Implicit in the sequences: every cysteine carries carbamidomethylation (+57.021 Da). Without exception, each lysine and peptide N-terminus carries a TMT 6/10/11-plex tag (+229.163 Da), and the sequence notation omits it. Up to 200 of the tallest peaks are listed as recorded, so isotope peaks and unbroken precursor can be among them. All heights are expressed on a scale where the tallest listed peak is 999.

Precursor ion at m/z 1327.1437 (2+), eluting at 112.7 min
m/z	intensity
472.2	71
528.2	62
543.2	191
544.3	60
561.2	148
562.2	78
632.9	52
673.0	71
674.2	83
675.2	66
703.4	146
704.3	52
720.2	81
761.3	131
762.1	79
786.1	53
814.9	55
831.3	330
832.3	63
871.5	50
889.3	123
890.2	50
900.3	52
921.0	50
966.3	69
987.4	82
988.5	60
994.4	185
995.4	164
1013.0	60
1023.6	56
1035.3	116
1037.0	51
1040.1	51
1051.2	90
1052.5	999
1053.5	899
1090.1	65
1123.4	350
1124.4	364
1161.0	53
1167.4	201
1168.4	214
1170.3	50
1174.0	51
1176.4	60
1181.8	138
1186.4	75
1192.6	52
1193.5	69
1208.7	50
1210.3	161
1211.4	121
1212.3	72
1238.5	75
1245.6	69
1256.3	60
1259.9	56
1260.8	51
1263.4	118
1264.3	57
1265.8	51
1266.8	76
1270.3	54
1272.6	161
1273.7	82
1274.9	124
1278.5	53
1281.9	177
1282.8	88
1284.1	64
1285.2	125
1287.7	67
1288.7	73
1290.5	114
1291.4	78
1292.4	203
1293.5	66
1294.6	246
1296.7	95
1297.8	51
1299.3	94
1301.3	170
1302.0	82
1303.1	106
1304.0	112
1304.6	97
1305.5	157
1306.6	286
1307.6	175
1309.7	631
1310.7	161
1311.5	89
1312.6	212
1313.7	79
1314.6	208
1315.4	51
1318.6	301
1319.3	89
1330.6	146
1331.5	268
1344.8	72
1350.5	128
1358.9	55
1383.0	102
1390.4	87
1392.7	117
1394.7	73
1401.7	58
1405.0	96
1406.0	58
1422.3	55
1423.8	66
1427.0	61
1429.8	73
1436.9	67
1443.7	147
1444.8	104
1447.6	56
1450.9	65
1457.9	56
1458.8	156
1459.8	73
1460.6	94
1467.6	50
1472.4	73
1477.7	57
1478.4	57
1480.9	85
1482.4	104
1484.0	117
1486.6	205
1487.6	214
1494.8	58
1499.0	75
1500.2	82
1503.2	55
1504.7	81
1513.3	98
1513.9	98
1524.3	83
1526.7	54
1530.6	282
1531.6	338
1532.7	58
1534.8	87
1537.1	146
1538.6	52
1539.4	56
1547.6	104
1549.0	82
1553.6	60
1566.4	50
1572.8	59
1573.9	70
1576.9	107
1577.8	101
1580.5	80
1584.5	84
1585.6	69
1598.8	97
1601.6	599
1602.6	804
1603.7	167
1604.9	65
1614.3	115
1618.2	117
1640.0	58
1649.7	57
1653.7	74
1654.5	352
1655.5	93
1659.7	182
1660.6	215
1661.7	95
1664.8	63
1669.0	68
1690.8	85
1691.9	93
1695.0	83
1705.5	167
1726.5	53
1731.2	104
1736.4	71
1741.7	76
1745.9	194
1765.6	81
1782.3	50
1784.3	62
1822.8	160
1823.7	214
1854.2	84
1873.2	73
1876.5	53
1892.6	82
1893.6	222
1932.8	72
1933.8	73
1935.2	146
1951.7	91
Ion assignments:
561.2 y(4)
674.2 y(5)
761.3 y(6)
889.3 y(7)
1052.5 y(8)
1167.4 y(9)
1330.6 y(10)
1443.7 y(11)
1530.6 y(12)
1659.7 y(13)
1822.8 y(14)
472.2 b(2)
831.3 b(5)
994.4 b(6)
1123.4 b(7)
1486.6 b(10)
1601.6 b(11)
871.5 y(7)-H2O
1312.6 y(10)-H2O
1932.8 y(15)-H2O
1193.5 b(8)-NH3
1305.5 b(9)-H2O
1306.6 b(9)-NH3
543.2 b(3) or y(4)-H2O
762.1 y(6) 13C
832.3 b(5) 13C
890.2 y(7) 13C
1307.6 b(9)-NH3 13C
1313.7 y(10)-H2O 13C
1444.8 y(11) 13C
1487.6 b(10) 13C
1660.6 y(13) 13C
1823.7 y(14) 13C
Candidates, best first:
#1 ELACQYESLYDYQSLSWIR, probability 99%
PTMs: only the fixed ones | Molecular formula: C117[13C]4H178N27[15N]O37S | Error: -0.2 ppm | Cleavages seen: 12 of 18 | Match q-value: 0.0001 | Source protein: Dedicator of cytokinesis protein 3 (Dock3, Q8CIQ7) | Protein positions: 1313-1331 | Species: Mus musculus | Neutral mass: 2652.273 Da | Order not shown by the fragments: E1-L2, A3-Q5, S16-R19

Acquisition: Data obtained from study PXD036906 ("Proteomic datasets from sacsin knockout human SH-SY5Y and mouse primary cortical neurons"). The biological source of the sample is Mus musculus. Proteins were cut into peptides with trypsin. Peptide fragmentation: CID. Fragment tolerance: 0.5 m/z.